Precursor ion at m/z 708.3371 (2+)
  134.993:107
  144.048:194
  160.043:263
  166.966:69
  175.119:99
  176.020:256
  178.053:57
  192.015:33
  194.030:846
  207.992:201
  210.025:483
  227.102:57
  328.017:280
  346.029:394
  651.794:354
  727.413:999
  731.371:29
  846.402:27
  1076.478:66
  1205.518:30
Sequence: LPETEDGLEDAAR
Conf.: 0.90
Modified residues: none
Molecular formula: C58H94N16O25
Calculated mass: 1414.6576 Da
Explained intensity: 12%
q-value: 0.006
Protein: threonine-phosphate decarboxylase (cobC, Q88M98)
Residues: 47-59
Measured neutral mass: 1414.660 Da
Order not shown by the fragments: T4-E5, G7-A12
Matched peaks: {"y1": 175.12, "y12 2+": 651.79, "y7": 731.37, "y8": 846.40, "y10": 1076.48, "y11": 1205.52}

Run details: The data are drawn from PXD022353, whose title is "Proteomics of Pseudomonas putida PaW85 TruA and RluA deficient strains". Sample from Pseudomonas putida KT2440. Sample conditions: strain: PaW85 (KT2440 isogenic); material: whole cells; genotype: rluA deletion; medium: M9 glucose + casamino acids; time: mid-log phase. The protein sample was treated with trypsin for digestion. Recorded on LTQ Orbitrap XL.